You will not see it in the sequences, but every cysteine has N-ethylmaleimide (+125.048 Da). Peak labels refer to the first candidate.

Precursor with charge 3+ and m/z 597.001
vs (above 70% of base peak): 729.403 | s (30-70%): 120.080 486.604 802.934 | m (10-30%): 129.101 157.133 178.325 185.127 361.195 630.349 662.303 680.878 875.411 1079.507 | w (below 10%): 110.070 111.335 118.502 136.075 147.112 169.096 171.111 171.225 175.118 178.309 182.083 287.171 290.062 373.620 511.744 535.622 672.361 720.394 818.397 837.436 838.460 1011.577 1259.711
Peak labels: 147.11 (y1 +K) | 1011.58 (y9) | 630.35 (y11^2 +FT) | 680.88 (y12^2 +T) | 729.40 (y13^2 +P) | 486.60 (y13^3) | 802.93 (y14^2 +F) | 535.62 (y14^3) | 838.46 (y15^2 +A) | 185.13 (b2 +LA) | 129.10 (y1-H2O) | 672.36 (y12-NH3^2) | 720.39 (y13-H2O^2) | 157.13 (a2) | 110.07 (imm(H)) | 120.08 (imm(F))
Proposed sequence: LAFPTFTGEHLTTLIK, very likely
Explained intensity: 67% | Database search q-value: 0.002 | Order taken from the database: F6-T7, G8-I15

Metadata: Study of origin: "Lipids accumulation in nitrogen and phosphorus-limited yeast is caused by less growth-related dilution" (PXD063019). The study covers Yarrowia lipolytica and Rhodotorula toruloides. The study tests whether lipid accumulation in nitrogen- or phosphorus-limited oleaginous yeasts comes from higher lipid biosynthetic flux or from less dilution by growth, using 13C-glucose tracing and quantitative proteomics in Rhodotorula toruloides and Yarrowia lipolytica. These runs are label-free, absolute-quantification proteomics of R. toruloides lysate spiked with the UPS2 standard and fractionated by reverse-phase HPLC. Sample conditions: strain: IFO0880; material: cells; method: label-free data-dependent acquisition, Orbitrap Fusion Lumos. Digestion: trypsin. Fragmentation type: HCD.